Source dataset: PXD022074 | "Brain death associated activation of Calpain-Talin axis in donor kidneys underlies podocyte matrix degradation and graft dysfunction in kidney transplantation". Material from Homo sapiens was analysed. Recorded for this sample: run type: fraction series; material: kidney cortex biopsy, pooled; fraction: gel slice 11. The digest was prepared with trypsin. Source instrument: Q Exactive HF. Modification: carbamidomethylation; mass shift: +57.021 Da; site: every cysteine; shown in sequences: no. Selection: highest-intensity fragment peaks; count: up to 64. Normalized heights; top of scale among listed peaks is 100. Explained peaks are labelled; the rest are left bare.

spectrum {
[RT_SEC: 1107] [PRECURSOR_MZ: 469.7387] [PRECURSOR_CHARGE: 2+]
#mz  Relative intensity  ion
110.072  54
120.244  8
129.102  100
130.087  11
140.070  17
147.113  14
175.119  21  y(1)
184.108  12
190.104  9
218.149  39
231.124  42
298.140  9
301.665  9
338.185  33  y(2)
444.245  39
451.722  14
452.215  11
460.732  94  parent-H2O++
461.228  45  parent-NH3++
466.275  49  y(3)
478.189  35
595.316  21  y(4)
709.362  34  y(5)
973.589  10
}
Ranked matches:
* QTNEKYR	99%
Error: +1.2 ppm
Bond coverage: 5 of 6
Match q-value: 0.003
Protein: MAGUK p55 subfamily member 7 (MPP7, Q5T2T1)
Residues: 363-369
Protein's organism: Homo sapiens
Neutral mass: 937.463 Da
Residues the ladder does not order: Q1-T2